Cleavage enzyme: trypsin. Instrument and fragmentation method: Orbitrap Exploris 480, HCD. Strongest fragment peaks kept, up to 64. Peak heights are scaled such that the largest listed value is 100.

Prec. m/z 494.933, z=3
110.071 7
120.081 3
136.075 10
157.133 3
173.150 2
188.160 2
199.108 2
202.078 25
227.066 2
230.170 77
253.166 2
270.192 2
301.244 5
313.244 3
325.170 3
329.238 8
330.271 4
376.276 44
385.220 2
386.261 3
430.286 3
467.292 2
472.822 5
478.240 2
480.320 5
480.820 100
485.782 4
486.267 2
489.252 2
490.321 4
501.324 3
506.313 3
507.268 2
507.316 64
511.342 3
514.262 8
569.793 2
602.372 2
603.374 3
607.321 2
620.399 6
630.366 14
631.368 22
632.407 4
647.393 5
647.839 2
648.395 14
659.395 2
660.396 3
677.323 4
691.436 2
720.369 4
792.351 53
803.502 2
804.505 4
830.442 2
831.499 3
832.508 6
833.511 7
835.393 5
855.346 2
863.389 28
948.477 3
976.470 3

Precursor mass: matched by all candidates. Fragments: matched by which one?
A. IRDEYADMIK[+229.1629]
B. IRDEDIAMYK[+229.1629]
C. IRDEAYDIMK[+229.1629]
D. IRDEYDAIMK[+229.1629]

D (IRDEYDAIMK[+229.1629]).

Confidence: 99%
Peaks accounted for:
376.276 y1
507.316 y2
620.399 y3
691.436 y4
270.192 b2
385.220 b3
514.262 b4
677.323 b5
792.351 b6
863.389 b7
976.470 b8
603.374 y3-NH3
253.166 b2-NH3
486.267 a4
835.393 a7
948.477 a8
489.252 parent-NH3^3
136.075 immonium Y
230.170 tag ion